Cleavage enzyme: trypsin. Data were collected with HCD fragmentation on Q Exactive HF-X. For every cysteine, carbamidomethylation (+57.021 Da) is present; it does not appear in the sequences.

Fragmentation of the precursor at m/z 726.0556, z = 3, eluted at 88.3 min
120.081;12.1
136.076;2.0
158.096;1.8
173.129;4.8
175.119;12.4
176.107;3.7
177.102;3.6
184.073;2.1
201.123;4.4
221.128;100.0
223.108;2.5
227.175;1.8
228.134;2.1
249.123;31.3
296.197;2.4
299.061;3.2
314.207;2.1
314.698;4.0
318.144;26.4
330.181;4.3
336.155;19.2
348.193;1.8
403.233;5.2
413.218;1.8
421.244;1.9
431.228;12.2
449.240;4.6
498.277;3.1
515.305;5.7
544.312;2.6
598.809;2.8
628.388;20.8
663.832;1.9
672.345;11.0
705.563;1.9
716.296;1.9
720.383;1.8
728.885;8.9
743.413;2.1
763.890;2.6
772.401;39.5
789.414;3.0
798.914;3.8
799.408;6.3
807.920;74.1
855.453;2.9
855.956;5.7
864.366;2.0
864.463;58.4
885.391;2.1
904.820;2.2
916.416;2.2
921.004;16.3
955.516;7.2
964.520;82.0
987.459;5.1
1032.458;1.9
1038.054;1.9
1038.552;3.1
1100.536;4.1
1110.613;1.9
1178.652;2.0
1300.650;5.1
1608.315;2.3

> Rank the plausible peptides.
{"TFSLLASLFQSTHDIPSRR": "99%"}

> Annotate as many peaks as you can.
175.12 (y1 +R); 515.31 (y4 +PSR); 628.39 (y5 +I); 314.70 (y5(2+)); 743.41 (y6 +D); 598.81 (y10(2+)); 672.35 (y11(2+) +F); 728.89 (y12(2+) +L); 772.40 (y13(2+) +S); 807.92 (y14(2+) +A); 864.46 (y15(2+) +L); 921.00 (y16(2+) +L); 964.52 (y17(2+) +S); 1038.05 (y18(2+) +F); 249.12 (b2 +TF); 336.16 (b3 +S); 449.24 (b4 +L); 498.28 (y4-NH3); 663.83 (y11-NH3(2+)); 763.89 (y13-NH3(2+)); 798.91 (y14-H2O(2+)); 799.41 (y14-NH3(2+)); 855.45 (y15-H2O(2+)); 855.96 (y15-NH3(2+)); 955.52 (y17-H2O(2+)); 318.14 (b3-H2O); 431.23 (b4-H2O); 544.31 (b5-H2O); 221.13 (a2); 421.24 (a4); 173.13 (internal-SL-CO); 201.12 (internal-SL); 227.18 (internal-LL); 296.20 (internal-SLL-H2O); 314.21 (internal-SLL); 330.18 (internal-FSL-H2O); 348.19 (internal-FSL); 120.08 (F immonium); 1038.55 (y18(2+) 13C)

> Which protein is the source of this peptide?
Uncharacterized conserved protein (A0A0F7SKE1), residues 2022 to 2040.

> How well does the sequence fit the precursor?
Using the theoretical m/z of 726.0552, one obtains an error of +0.6 ppm.